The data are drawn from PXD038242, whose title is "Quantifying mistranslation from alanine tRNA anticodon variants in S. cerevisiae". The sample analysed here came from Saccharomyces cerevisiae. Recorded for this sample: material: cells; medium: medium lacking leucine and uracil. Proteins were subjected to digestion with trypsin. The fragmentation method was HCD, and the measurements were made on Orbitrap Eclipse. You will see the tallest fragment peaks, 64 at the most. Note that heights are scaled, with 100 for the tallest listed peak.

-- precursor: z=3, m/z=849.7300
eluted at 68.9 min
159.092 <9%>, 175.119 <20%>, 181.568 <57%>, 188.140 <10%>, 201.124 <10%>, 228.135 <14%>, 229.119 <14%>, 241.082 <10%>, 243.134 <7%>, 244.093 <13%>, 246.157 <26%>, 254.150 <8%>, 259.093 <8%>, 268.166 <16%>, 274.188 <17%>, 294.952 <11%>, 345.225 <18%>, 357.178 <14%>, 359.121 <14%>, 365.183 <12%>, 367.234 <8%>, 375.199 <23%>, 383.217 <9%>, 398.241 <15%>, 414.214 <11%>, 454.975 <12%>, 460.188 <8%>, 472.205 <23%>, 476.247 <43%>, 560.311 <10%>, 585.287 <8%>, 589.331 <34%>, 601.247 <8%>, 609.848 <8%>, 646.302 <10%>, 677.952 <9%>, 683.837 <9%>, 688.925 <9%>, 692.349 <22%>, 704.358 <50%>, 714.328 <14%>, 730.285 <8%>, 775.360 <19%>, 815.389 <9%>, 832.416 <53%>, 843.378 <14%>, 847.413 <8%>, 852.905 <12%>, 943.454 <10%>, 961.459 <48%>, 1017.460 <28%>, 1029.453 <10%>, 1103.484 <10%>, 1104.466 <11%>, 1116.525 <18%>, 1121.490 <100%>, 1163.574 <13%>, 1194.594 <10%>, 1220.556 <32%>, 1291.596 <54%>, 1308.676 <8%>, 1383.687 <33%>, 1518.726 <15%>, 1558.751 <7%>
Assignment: LDQDLEEWGK[+42.0106]K[+42.0106]C[+57.0215]EQDITEAR
Match probability: 90%
PTMs: acetylation on K10, acetylation on K11 and carbamidomethylation on C12; Elemental formula: C107H167N29O41S; Monoisotopic mass: 2546.1595 Da; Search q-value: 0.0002; Organism: Saccharomyces cerevisiae
Identified fragments: y9 1121.490, y10 1291.596, y7 832.416, y6 704.358, y8 961.459, y4 476.247, y5 589.331, y2 246.157, b4 472.205, y3 375.199, y1 175.119, y12 1518.726, internal-GK[+42.0106]K[+42.0106] 398.241, b6 714.328, internal-DQD 359.121, b3 357.178, b2 229.119, b7 843.378, internal-GK[+42.0106] 228.135, internal-DQ 244.093, y13++ 852.905, internal-WGK[+42.0106] 414.214, y9-NH3 1104.466, internal-EE-H2O 241.082, y10++ 646.302, y9-H2O 1103.484, b8 1029.453, a2 201.124, y8-H2O 943.454, y7-NH3 815.389, immonium W 159.092, b5 585.287, internal-K[+42.0106]C[+57.0215]E 460.188, internal-EE 259.093, internal-LE 243.134